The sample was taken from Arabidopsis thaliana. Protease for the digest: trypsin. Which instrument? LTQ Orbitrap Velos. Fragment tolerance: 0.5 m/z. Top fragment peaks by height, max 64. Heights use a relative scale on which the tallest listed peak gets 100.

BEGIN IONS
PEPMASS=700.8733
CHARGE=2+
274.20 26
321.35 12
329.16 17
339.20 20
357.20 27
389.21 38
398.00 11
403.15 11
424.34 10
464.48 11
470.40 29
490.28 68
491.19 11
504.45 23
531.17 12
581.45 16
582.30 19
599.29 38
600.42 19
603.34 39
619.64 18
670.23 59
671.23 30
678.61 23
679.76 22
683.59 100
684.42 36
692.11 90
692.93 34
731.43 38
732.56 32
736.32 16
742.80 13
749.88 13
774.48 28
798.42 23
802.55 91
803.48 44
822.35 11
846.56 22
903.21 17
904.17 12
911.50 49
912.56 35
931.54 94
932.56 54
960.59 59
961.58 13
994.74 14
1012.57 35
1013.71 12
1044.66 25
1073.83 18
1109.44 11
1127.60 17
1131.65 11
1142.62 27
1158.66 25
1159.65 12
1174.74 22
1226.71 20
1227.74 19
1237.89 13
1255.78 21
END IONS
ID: GDLAKVVDVDN(deam)VR (prob. 99%)
Modified residues: deamidation on N11 | Formula: C59H101N17O22 | Calculated mass: 1399.7307 Da | Mass error: +1.0 ppm | Matched intensity: 22% | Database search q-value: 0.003 | Source protein: Putative transcription elongation factor SPT5 homolog 1 (At4g08350, Q9STN3) | Protein positions: 289-301 | Species: Arabidopsis thaliana | Measured neutral mass: 1399.732 Da
Identified fragments: y2 (274.20) | y3 (389.21) | y5 (603.34) | y9 (1044.66) | b4 (357.20) | b8 (798.42) | b10 (1012.57) | b11 (1127.60) | b12 (1226.71) | b4-H2O (339.20) | a4 (329.16) | prec-H2O++ (692.11) | b10 M+1 (1013.71) | b12 M+1 (1227.74)